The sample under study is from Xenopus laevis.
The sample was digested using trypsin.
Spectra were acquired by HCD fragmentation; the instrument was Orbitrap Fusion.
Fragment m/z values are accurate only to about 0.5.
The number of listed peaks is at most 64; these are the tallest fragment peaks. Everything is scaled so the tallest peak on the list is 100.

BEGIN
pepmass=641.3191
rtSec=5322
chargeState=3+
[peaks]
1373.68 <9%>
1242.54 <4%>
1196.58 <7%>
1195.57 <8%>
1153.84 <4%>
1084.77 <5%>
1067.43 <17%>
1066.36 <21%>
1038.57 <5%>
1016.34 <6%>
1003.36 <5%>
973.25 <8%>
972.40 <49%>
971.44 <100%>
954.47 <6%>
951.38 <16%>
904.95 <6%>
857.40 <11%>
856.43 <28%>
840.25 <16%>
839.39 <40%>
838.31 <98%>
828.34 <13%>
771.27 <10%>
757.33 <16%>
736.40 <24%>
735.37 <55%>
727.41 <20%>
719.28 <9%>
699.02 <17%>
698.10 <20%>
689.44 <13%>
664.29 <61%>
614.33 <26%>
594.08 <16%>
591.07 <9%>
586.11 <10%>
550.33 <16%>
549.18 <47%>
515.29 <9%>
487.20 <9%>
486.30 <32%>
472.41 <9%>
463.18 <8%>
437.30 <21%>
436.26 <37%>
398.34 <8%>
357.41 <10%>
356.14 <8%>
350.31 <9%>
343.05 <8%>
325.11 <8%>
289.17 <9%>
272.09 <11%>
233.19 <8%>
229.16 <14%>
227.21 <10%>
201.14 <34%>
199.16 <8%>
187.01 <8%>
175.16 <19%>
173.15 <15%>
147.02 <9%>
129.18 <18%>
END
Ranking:
* VTRQELEDLCADLFNR | 99%
PTMs: none
Formula: C81H132N24O28S
Mass error: -0.5 ppm
Backbone bonds with an ion: 13 of 15
Observed mass: 1920.935 Da
Residues whose order the peaks leave open: V1-T2, R3-Q4
Labelled peaks: a2 at 173.15, y1 at 175.16, b2 at 201.14, y2-NH3 at 272.09, y2 at 289.17, y3 at 436.26, b8(2+) at 486.30, y4 at 549.18, y4 M+1 at 550.33, b10(2+) at 594.08, b5 at 614.33, y5 at 664.29, y12(2+) at 719.28, b6 at 727.41, y6 at 735.37, y6 M+1 at 736.40, y7 at 838.31, y7 M+1 at 839.39, b7 at 856.43, b7 M+1 at 857.40, y8 at 951.38, b8-NH3 at 954.47, b8 at 971.44, b8 M+1 at 972.40, y9 at 1066.36, y9 M+1 at 1067.43, y10 at 1195.57, y10 M+1 at 1196.58, b12 at 1373.68